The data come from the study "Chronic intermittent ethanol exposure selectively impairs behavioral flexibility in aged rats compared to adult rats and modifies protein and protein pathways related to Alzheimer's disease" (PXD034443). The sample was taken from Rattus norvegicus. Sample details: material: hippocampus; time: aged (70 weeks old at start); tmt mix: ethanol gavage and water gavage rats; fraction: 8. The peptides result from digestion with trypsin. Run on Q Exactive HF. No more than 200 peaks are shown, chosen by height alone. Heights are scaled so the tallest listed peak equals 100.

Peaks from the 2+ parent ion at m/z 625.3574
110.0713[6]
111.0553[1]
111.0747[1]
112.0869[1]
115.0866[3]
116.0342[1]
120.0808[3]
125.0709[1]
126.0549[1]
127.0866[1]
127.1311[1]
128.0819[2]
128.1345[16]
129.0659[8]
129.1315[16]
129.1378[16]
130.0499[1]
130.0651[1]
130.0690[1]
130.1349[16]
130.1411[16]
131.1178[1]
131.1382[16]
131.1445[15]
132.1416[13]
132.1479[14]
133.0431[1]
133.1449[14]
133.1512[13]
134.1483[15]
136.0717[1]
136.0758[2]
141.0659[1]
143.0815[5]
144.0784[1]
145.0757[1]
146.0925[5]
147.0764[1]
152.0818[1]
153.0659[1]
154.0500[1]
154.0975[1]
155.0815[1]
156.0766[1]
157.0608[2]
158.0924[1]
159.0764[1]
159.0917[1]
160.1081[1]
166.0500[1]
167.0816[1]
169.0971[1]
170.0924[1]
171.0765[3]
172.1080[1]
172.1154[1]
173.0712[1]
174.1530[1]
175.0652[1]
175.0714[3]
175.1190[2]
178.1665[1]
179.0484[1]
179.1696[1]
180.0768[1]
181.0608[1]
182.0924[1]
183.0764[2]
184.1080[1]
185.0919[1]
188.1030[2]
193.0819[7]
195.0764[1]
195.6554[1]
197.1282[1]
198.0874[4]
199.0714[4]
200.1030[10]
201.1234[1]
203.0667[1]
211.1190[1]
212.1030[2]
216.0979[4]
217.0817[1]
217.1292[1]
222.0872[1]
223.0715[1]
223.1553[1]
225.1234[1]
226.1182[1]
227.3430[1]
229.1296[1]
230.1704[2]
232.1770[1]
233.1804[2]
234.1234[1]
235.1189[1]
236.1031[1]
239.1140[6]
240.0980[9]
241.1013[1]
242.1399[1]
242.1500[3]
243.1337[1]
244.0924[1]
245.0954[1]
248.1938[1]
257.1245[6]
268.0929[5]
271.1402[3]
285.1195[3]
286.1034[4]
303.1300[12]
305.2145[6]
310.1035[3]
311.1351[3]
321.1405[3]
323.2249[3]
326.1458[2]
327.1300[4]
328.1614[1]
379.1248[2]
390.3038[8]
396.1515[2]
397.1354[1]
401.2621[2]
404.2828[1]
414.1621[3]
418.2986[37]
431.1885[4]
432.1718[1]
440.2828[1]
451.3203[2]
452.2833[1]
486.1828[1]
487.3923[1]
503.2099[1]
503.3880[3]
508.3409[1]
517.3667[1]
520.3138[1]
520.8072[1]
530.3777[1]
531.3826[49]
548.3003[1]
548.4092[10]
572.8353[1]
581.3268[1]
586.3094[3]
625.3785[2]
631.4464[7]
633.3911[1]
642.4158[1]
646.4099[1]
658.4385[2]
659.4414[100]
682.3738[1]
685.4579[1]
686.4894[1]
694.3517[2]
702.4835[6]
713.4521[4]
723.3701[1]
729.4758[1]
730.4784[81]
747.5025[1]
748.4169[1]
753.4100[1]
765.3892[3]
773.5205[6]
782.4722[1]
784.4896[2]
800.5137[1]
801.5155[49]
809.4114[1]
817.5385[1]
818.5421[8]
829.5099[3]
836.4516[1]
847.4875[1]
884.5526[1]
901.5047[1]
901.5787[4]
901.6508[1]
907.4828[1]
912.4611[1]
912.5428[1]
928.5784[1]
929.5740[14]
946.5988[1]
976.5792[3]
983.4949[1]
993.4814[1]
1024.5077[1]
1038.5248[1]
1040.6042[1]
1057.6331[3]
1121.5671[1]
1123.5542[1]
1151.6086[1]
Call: (tmtpro)-LLQAAQQSS [99%]
Modified residues: a TMTpro tag on the N-terminus; Mass error: +0.3 ppm; Bonds covered: 7 of 8; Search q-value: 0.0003; From protein: PET100 cytochrome c oxidase chaperone (Pet100, A0A8I6A169); Residues: 75-83; Protein's organism: Rattus norvegicus; Measured neutral mass: 1248.700 Da; Order not shown by the fragments: none
Peaks accounted for:
  115.09 internal AA-CO
  127.13 reporter
  128.13 reporter
  129.13 reporter
  129.14 reporter
  130.13 reporter
  130.14 reporter
  131.14 reporter
  131.14 reporter
  132.14 reporter
  132.15 reporter
  133.14 reporter
  133.15 reporter
  134.15 reporter
  143.08 internal AA
  172.11 internal QA-CO
  175.07 y2-H2O
  188.10 internal QS-CO
  193.08 y2
  198.09 internal QS-H2O
  200.10 internal QA
  216.10 internal QS
  229.13 internal QQ-CO
  242.15 internal LQ
  257.12 internal QQ
  271.14 internal QAA
  303.13 y3-H2O
  305.21 tag ion
  321.14 y3
  328.16 internal AQQ
  390.30 a1
  418.30 b1
  431.19 y4-H2O
  432.17 y4-NH3
  503.21 y5-NH3
  503.39 a2
  531.38 b2
  631.45 a3
  642.42 b3-NH3
  659.44 b3
  702.48 a4
  713.45 b4-NH3
  730.48 b4
  773.52 a5
  784.49 b5-NH3
  801.52 b5
  901.58 a6
  912.54 b6-NH3
  929.57 b6
  1040.60 b7-NH3
  1057.63 b7